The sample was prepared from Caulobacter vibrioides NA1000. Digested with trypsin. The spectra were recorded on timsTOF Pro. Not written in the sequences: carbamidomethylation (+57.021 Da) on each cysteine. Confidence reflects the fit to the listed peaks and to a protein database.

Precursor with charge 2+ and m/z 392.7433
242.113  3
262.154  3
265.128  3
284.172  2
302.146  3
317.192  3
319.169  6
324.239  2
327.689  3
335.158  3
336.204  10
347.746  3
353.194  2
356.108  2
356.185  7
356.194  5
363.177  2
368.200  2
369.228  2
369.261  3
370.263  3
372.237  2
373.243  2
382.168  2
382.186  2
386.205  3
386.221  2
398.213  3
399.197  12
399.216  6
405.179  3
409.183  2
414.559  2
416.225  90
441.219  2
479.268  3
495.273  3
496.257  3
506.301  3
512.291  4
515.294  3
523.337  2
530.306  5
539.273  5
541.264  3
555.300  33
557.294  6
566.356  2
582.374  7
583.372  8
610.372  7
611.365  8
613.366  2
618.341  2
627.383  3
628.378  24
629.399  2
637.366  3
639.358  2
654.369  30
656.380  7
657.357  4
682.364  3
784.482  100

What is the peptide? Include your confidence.
LVRPGSR
ID confidence: 0.98

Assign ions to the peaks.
{"y2": 262.154, "y3": 319.169, "y4": 416.225, "y6 2+": 336.204, "b3": 369.261, "b5": 523.337, "b6": 610.372, "y3-NH3": 302.146, "y4-H2O": 398.213, "y4-NH3": 399.197, "y5-NH3": 555.300, "y6-NH3": 654.369, "y6-NH3 2+": 327.689, "b5-NH3": 506.301, "a6": 582.374, "precursor": 784.482, "int(PGS)": 242.113}

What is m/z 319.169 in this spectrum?
At m/z 319.169: y3, corresponding to the last 3 residues (GSR), charge 1+.

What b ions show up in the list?
b3, b5 and b6.

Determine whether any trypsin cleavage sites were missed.
None.

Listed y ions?
y2, y3, y4 and y6.